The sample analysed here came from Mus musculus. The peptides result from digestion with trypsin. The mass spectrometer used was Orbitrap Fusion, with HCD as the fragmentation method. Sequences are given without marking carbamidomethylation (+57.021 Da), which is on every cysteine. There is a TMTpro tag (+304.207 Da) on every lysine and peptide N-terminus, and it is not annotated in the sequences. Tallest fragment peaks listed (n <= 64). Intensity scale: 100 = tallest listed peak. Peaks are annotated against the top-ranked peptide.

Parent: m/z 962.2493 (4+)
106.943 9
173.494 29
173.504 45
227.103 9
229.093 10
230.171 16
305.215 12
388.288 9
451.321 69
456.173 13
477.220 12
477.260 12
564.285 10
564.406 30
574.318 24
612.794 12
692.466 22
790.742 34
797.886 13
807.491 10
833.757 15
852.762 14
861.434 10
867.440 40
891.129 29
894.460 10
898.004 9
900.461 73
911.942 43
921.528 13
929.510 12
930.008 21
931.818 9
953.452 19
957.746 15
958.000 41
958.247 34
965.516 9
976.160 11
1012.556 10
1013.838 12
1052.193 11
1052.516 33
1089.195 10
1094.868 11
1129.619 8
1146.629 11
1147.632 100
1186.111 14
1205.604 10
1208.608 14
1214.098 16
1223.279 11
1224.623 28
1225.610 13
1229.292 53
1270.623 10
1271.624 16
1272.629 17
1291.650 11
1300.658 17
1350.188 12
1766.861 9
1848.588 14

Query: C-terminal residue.
K (lysine).

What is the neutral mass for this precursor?
Taking the proton mass 1.00728 off the m/z and then multiplying by 4 gives 3844.968 Da.

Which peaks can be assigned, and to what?
y1 = 451.321; y2 = 564.406; y3 = 692.466; y4 = 807.491; y5 = 921.528; y7 = 1147.632; y7++ = 574.318; y12++ = 1012.556; b7 = 953.452; b9++ = 612.794; b13++ = 797.886; b15++ = 911.942; b17+++ = 790.742; b18+++ = 833.757; b19++ = 1300.658; b19+++ = 867.440; b20++ = 1350.188; b20+++ = 900.461; b23+++ = 1013.838; b24+++ = 1052.193; b25+++ = 1094.868; y7-H2O = 1129.619; b19-H2O++ = 1291.650; p-H2O++++ = 957.746; p-NH3++++ = 958.000; internal PE = 227.103; internal PEND = 456.173; tag ion = 305.215; p-NH3++++ M+1 = 958.247

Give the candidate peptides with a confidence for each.
GSSNTSDRDLAGELDKDETVPENDQIK (99%)